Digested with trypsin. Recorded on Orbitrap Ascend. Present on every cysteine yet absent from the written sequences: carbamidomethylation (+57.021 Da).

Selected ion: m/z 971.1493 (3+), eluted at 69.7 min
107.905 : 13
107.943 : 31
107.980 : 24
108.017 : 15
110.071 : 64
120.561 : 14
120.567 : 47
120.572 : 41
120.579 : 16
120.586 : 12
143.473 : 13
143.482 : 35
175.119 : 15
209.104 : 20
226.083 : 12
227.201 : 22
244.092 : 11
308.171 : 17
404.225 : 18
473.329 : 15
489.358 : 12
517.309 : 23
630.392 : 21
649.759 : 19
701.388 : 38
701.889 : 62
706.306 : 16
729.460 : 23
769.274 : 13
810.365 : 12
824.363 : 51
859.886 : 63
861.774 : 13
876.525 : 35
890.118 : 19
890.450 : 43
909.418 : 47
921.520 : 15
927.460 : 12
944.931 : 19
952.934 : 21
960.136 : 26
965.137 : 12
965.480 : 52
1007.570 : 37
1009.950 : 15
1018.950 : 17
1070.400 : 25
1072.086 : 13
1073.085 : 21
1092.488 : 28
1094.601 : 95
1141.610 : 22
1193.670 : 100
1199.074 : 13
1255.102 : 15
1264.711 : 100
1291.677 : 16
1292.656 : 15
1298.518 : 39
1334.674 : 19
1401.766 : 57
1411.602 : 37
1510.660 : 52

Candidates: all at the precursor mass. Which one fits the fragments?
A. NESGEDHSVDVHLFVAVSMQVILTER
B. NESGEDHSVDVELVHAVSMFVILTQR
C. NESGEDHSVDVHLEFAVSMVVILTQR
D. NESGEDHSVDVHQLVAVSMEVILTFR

Answer: B
Matched b and y ions by option: 7 for A, 27 for B, 11 for C and 7 for D.

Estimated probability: 99%
Labelled peaks: 1193.67 [y(10)]; 1264.71 [y(11)]; 1094.60 [y(9)]; 110.07 [imm. H]; 859.89 [b(16)++]; 701.89 [y(12)++ M+1]; 1401.77 [y(12)]; 965.48 [prec-NH3+++]; 1510.66 [b(14)]; 824.36 [b(15)++]; 909.42 [b(17)++]; 890.45 [y(24)+++ M+1]; 1298.52 [b(12)]; 701.39 [y(12)++]; 1007.57 [y(8)]; 1411.60 [b(13)]; 876.53 [y(7)]; 1070.40 [b(10)]; 517.31 [y(4)]; 729.46 [y(6)]; 630.39 [y(5)]; 952.93 [b(18)++]; 209.10 [internal-HA]; 1334.67 [y(24)++]; 649.76 [b(12)++]; 890.12 [y(24)+++]; 404.23 [y(3)]; 308.17 [internal-VHA]; 706.31 [b(13)++]; 1009.95 [b(19)-NH3++]; 175.12 [y(1)]; 921.52 [y(16)++]; 769.27 [b(7)]; 1072.09 [y(19)++]; 965.14 [prec-H2O+++]; 226.08 [b(2)-H2O]; 244.09 [b(2)]